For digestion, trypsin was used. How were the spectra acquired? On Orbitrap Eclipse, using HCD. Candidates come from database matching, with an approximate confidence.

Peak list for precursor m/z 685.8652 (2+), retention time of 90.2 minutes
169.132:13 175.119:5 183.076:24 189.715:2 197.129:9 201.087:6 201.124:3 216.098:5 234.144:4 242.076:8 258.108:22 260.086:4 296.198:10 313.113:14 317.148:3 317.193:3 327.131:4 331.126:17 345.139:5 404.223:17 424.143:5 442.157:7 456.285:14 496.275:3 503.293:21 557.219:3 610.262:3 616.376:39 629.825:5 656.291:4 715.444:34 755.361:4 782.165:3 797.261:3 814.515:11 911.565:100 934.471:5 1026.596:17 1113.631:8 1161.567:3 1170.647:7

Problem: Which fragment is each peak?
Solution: {"internal PV-CO": 169.132, "y1": 175.119, "b2-H2O": 183.076, "internal PV": 197.129, "b2": 201.087, "internal AGS": 216.098, "internal GSD-H2O": 242.076, "b3": 258.108, "internal GSD": 260.086, "internal PVV": 296.198, "y3": 317.193, "b4-H2O": 327.131, "internal AGSD": 331.126, "b4": 345.139, "y4": 404.223, "b5-H2O": 442.157, "y9++": 456.285, "y5": 503.293, "b6": 557.219, "y6": 616.376, "b7": 656.291, "y7": 715.444, "b8": 755.361, "y8": 814.515, "y9": 911.565, "y10": 1026.596, "y11": 1113.631, "y12": 1170.647}

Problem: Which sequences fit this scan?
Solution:
1) (+42.01)-SAGSDPVVIVSAAR (99%)

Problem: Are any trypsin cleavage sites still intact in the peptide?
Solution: Zero missed sites.

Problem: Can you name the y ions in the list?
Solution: y1, y3, y4, y5, y6, y7, y8, y9, y10, y11 and y12.